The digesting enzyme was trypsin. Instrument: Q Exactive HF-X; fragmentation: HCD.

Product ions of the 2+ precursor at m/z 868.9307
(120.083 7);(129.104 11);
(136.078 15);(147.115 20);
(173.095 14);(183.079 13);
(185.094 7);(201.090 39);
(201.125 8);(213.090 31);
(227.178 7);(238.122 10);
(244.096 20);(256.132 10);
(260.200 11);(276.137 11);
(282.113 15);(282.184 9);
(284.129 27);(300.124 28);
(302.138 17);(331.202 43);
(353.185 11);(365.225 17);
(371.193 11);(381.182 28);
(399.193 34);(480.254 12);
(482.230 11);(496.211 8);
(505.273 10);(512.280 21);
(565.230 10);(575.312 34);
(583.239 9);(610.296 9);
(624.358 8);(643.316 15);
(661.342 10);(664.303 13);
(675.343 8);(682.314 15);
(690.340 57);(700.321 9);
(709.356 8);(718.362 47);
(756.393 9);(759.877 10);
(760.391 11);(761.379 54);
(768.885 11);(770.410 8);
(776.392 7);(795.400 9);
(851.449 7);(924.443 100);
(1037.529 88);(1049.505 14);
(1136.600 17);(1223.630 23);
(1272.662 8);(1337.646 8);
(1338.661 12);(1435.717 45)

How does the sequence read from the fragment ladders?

The 2+ precursor ion, m/z 868.9307, has neutral mass 1735.847 Da.

Start at 19.018 (water plus a proton) and follow the y series from the C-terminus:
y1 147.115: +128.097 = K
y2 260.200: +113.085 = L/I
y? 575.312: +315.112 = maybe E + W; order not shown
y? 690.340: +115.028 = D
y? 761.379: +71.039 = A
y? 924.443: +163.064 = Y
y? 1037.529: +113.086 = L/I
y? 1136.600: +99.071 = V
y? 1223.630: +87.030 = S
y? 1338.661: +115.031 = D
y? 1435.717: +97.056 = P
How far from the last y ion to MH+? 301.14 = a stretch of undetermined residues

Here is the b series, read from the N-terminus and starting from a proton (1.007):
b2 201.090: +200.083 = maybe A + E; order not shown
b3 302.138: +101.048 = T
b4 399.193: +97.055 = P
b? 700.321: +301.128 = a stretch of undetermined residues

Result: <gap 200.083>TPDSVLYAD<gap 315.112>LK, incomplete where a mass is shown. L stands for leucine or isoleucine, which have the same mass.

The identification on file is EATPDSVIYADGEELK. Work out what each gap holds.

200.083 Da is EA, whose residues add up to 200.080.
315.112 Da is GEE, whose residues add up to 315.107.
Peptide mass: 1735.815 Da (calculated).

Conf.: secure
Assigned peaks: 147.115 y1+ | 260.200 y2+ | 575.312 y5+ | 690.340 y6+ | 761.379 y7+ | 924.443 y8+ | 1037.529 y9+ | 1136.600 y10+ | 1223.630 y11+ | 1338.661 y12+ | 1435.717 y13+ | 718.362 y13++ | 768.885 y14++ | 201.090 b2+ | 302.138 b3+ | 399.193 b4+ | 700.321 b7+ | 129.104 y1-H2O+ | 709.356 y13-H2O++ | 759.877 y14-H2O++ | 183.079 b2-H2O+ | 284.129 b3-H2O+ | 381.182 b4-H2O+ | 496.211 b5-H2O+ | 583.239 b6-H2O+ | 682.314 b7-H2O+ | 795.400 b8-H2O+ | 173.095 a2+ | 185.094 PD-CO internal | 213.090 PD internal | 244.096 ADG internal | 282.113 PDS-H2O internal | 300.124 PDS internal | 512.280 PDSVI internal | 675.343 PDSVIY internal | 136.078 immonium Y